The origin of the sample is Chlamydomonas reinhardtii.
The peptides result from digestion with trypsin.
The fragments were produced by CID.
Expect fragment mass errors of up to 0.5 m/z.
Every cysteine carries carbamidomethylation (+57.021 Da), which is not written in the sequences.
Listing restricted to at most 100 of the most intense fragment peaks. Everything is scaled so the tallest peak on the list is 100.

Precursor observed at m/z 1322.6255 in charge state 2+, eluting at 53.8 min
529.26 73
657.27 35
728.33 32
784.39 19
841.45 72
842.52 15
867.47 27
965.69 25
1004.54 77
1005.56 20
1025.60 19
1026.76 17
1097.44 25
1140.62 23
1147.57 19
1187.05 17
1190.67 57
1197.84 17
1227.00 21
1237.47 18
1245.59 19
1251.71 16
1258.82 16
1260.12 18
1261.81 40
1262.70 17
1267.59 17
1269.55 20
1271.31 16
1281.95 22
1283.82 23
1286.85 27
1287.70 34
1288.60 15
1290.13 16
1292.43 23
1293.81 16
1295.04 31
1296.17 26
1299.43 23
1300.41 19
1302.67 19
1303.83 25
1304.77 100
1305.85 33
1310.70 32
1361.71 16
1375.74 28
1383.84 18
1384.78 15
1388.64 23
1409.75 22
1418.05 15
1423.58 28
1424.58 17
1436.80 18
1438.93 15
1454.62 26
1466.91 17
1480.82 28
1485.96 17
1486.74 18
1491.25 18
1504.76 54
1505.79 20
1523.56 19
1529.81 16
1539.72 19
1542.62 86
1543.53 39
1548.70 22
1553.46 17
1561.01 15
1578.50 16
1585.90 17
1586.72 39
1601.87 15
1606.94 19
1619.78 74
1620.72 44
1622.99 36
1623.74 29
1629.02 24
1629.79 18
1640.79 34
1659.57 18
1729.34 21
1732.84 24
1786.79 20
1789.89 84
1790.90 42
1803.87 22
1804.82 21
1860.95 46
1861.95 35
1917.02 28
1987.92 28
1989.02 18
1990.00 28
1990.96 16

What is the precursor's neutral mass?
Multiplying (m/z − 1.00728) by 2 gives a neutral mass of 2643.236 Da.

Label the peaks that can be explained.
y5 (529.26), y6 +Q (657.27), y7 +A (728.33), y8 +L (841.45), y9 +Y (1004.54), y10 +W (1190.67), y11 +A (1261.81), y12 +N (1375.74), y13 +E (1504.76), y14 +D (1619.78), y15 +L (1732.84), y16 +G (1789.89), y17 +A (1860.95), y18 +E (1990.00), b7 (784.39), b10 +AGL (1025.60), b11 +D (1140.62), b12 +E (1269.55), b14 +NA (1454.62), b15 +W (1640.79), b16 +Y (1803.87), b17 +L (1917.02), b18 +A (1987.92), y13-H2O (1486.74), b16-NH3 (1786.79), y8 isotope (842.52), y9 isotope (1005.56), y11 isotope (1262.70), y13 isotope (1505.79), y14 isotope (1620.72), y16 isotope (1790.90), b16 isotope (1804.82), y17 isotope (1861.95), b18 isotope (1989.02), y18 isotope (1990.96)

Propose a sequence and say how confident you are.
APATWQEAGLDENAWYLAQPEGAR
Chance of being right: 99%
Could also be: none close